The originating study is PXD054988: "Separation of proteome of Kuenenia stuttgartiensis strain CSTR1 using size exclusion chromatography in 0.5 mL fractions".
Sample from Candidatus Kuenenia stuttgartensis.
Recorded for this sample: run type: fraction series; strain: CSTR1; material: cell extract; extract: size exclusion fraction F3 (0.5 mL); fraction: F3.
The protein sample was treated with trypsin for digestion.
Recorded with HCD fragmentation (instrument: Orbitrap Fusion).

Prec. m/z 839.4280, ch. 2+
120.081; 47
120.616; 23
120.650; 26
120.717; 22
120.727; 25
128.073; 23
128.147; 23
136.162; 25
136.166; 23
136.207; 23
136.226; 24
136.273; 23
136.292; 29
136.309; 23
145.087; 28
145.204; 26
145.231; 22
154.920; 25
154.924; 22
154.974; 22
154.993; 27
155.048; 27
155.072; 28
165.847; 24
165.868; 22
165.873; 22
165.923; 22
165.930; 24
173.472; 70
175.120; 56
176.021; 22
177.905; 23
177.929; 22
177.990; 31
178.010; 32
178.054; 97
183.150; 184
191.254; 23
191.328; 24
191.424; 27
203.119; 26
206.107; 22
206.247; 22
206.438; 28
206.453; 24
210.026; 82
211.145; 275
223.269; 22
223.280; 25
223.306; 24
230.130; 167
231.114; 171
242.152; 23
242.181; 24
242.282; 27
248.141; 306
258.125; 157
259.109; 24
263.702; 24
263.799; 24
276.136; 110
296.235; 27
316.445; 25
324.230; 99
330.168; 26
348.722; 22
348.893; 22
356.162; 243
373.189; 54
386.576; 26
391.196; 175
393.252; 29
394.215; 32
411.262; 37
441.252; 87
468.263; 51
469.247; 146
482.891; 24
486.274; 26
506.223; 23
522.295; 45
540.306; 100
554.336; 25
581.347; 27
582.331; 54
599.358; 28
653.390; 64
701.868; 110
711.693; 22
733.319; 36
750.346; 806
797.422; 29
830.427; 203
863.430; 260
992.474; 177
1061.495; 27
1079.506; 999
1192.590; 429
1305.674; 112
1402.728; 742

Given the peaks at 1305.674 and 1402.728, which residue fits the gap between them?
Delta = 97.054; match: proline (P) (residue mass 97.053).

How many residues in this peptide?
Length: 14 residues.

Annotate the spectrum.
175.12 (y1 +R), 391.20 (y3 +SE), 506.22 (y4 +D), 750.35 (y6 +PF), 863.43 (y7 +I), 992.47 (y8 +E), 1079.51 (y9 +S), 1192.59 (y10 +I), 1305.67 (y11 +L), 1402.73 (y12 +P), 701.87 (y12 2+), 276.14 (b2 +QF), 373.19 (b3 +P), 486.27 (b4 +L), 599.36 (b5 +I), 733.32 (y6-NH3), 1061.50 (y9-H2O), 258.13 (b2-H2O), 259.11 (b2-NH3), 356.16 (b3-NH3), 468.26 (b4-H2O), 469.25 (b4-NH3), 581.35 (b5-H2O), 582.33 (b5-NH3), 797.42 (b7-H2O), 248.14 (a2), 830.43 (parent-H2O 2+), 183.15 (int PL-CO), 211.15 (int PL), 324.23 (int PLI), 330.17 (int ISE), 411.26 (int PLIS), 540.31 (int PLISE), 653.39 (int PLISEI), 120.08 (imm(F))

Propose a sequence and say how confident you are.
1. QFPLISEIPFDSER (confidence 99%)

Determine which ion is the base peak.
The signal at m/z 1079.506 is annotated y9: the last 9 residues (SEIPFDSER), charge 1+.

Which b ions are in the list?
b2, b3, b4 and b5.